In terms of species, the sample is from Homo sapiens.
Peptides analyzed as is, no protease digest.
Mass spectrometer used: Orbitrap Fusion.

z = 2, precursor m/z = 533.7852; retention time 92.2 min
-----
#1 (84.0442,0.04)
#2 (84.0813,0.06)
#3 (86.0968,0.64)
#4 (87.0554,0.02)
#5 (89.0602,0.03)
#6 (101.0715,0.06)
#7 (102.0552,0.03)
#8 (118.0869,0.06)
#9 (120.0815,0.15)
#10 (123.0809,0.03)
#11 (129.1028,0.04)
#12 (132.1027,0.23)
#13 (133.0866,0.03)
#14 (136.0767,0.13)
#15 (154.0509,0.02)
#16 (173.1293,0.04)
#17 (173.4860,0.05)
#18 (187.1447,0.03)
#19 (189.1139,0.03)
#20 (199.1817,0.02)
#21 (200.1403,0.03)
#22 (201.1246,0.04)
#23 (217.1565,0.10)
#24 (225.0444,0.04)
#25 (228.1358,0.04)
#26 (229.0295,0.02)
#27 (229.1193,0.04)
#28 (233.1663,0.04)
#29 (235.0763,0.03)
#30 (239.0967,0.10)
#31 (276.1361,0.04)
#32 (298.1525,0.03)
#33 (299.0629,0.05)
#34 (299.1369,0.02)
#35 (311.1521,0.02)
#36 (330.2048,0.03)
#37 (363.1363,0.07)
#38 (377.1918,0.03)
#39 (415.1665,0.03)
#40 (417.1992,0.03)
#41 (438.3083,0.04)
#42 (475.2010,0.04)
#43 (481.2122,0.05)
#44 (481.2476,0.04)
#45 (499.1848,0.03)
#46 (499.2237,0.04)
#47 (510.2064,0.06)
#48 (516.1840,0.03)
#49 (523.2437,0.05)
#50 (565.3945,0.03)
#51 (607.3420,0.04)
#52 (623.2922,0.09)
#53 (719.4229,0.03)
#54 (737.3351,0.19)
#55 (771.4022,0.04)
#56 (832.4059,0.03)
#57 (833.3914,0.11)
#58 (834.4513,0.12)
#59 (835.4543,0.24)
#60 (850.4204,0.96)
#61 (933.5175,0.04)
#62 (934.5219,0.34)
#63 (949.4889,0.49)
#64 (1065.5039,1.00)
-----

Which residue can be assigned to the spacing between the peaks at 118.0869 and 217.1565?
Difference 99.0696, in line with valine (V) (residue mass 99.0684).

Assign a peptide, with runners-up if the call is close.
1) SM(+15.99)QFINIVV, 0.99

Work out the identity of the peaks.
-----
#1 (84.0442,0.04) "imm. Q-NH3"
#2 (84.0813,0.06) "?"
#3 (86.0968,0.64) "imm. L/I"
#4 (87.0554,0.02) "imm. N"
#5 (89.0602,0.03) "?"
#6 (101.0715,0.06) "imm. Q"
#7 (102.0552,0.03) "?"
#8 (118.0869,0.06) "y1+"
#9 (120.0815,0.15) "imm. F"
#10 (123.0809,0.03) "?"
#11 (129.1028,0.04) "?"
#12 (132.1027,0.23) "?"
#13 (133.0866,0.03) "?"
#14 (136.0767,0.13) "?"
#15 (154.0509,0.02) "?"
#16 (173.1293,0.04) "?"
#17 (173.4860,0.05) "?"
#18 (187.1447,0.03) "?"
#19 (189.1139,0.03) "?"
#20 (199.1817,0.02) "?"
#21 (200.1403,0.03) "internal-IN-CO"
#22 (201.1246,0.04) "?"
#23 (217.1565,0.10) "y2+"
#24 (225.0444,0.04) "?"
#25 (228.1358,0.04) "internal-IN"
#26 (229.0295,0.02) "?"
#27 (229.1193,0.04) "?"
#28 (233.1663,0.04) "?"
#29 (235.0763,0.03) "b2+"
#30 (239.0967,0.10) "?"
#31 (276.1361,0.04) "internal-QF"
#32 (298.1525,0.03) "?"
#33 (299.0629,0.05) "?"
#34 (299.1369,0.02) "b3-CH4SO+"
#35 (311.1521,0.02) "?"
#36 (330.2048,0.03) "?"
#37 (363.1363,0.07) "b3+"
#38 (377.1918,0.03) "?"
#39 (415.1665,0.03) "?"
#40 (417.1992,0.03) "?"
#41 (438.3083,0.04) "?"
#42 (475.2010,0.04) "?"
#43 (481.2122,0.05) "?"
#44 (481.2476,0.04) "?"
#45 (499.1848,0.03) "?"
#46 (499.2237,0.04) "?"
#47 (510.2064,0.06) "b4+"
#48 (516.1840,0.03) "?"
#49 (523.2437,0.05) "?"
#50 (565.3945,0.03) "?"
#51 (607.3420,0.04) "?"
#52 (623.2922,0.09) "b5+"
#53 (719.4229,0.03) "?"
#54 (737.3351,0.19) "b6+"
#55 (771.4022,0.04) "?"
#56 (832.4059,0.03) "b7-H2O+"
#57 (833.3914,0.11) "b7-NH3+"
#58 (834.4513,0.12) "?"
#59 (835.4543,0.24) "?"
#60 (850.4204,0.96) "b7+"
#61 (933.5175,0.04) "?"
#62 (934.5219,0.34) "?"
#63 (949.4889,0.49) "b8+"
#64 (1065.5039,1.00) "?"
-----

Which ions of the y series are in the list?
y1 and y2.

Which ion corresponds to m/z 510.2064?
m/z: 510.2064 | Ion: b4+ | Description: the first 4 residues (SMQF), charge 1+

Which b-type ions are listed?
b2, b3, b4, b5, b6, b7 and b8.

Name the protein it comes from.
Formin-like protein 2 (FMNL2, Q96PY5), residues 320 to 328.